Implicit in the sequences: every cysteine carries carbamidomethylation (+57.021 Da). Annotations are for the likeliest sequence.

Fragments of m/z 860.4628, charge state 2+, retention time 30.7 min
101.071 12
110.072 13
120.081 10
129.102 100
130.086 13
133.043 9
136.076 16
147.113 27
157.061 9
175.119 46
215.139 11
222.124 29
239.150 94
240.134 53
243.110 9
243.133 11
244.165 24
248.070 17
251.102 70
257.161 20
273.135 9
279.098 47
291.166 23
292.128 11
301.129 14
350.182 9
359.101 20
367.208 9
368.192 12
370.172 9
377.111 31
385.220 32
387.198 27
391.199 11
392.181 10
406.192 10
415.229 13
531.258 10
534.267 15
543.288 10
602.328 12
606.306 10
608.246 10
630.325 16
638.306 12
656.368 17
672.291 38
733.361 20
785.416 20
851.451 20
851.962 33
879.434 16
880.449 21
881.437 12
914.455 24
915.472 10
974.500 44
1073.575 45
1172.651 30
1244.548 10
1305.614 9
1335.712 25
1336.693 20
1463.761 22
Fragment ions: a1 101.071; imm F 120.081; imm Y 136.076; y1 175.119; b2-H2O 239.150; b2-NH3 240.134; b2 257.161; internal QY 292.128; b3-H2O 367.208; b3-NH3 368.192; y3-NH3 370.172; b3 385.220; y3 387.198; internal QYV 391.199; b4-NH3 531.258; y4 534.267; b5-NH3 630.325; y6 733.361; prec-H2O++ 851.451; y8 974.500; y9 1073.575; y10 1172.651; y11 1335.712; y12 1463.761
Candidates: {"QKQYVVLQAQFPDR": 0.99}
Modifications: none; Elemental formula: C78H122N22O22; Calculated mass: 1718.9104 Da; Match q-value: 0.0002; Order not shown by the fragments: Q1-K2, L7-Q8, A9-Q10, P12-D13

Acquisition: The origin of the sample is Salmo salar. The sample: material: blood serum. Digestion protease: trypsin. The peptide ions were fragmented by HCD; the mass spectrometer was Q Exactive.